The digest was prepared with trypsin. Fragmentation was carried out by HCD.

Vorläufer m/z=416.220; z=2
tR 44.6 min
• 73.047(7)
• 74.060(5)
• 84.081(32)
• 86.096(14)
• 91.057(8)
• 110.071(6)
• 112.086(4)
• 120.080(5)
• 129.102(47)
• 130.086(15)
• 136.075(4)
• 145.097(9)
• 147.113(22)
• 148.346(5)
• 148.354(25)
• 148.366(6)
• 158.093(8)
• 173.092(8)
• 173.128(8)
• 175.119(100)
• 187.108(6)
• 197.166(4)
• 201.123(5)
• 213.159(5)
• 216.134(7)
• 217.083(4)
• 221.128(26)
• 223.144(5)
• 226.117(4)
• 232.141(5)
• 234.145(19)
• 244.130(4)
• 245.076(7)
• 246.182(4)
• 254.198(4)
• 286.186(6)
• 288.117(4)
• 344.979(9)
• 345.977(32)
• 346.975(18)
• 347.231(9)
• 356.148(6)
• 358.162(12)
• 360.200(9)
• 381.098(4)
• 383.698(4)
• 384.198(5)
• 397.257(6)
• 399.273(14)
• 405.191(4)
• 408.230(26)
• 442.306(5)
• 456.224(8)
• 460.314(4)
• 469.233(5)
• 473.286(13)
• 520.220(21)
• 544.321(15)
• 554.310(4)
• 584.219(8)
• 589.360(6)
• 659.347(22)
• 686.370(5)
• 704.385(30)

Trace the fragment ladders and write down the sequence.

With m/z 416.220 and charge 2+, the precursor has a neutral mass of 830.425 Da.

y series read C-terminus first; origin at water plus a proton (19.018):
y1 175.119: +156.101 = R
y2 232.141: +57.022 = G
y3 360.200: +128.059 = Q
y4 473.286: +113.086 = L/I
y5 544.321: +71.035 = A
y6 659.347: +115.026 = D
Going from the last y ion to the whole peptide (MH+): 172.09 = possibly A + T (order not shown)

b ladder, read from the N-terminal end, beginning with a proton (1.007):
b2 173.092: +172.085 = possibly A + T (order not shown)
b3 288.117: +115.025 = D

From these steps alone: <gap 172.085>DALQGR. L stands for leucine or isoleucine, which have the same mass.

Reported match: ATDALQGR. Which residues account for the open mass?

- AT: calculated 172.085, observed 172.085
Whole peptide: calculated 830.425 Da, measured 830.425.

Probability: 99%
Ion assignments:
  175.119 y1
  659.347 y6
  544.321 y5
  86.096 immonium L/I
  473.286 y4
  145.097 a2
  360.200 y3
  158.093 y1-NH3
  173.092 b2
  232.141 y2
  74.060 immonium T
  288.117 b3
  112.086 immonium R-NH3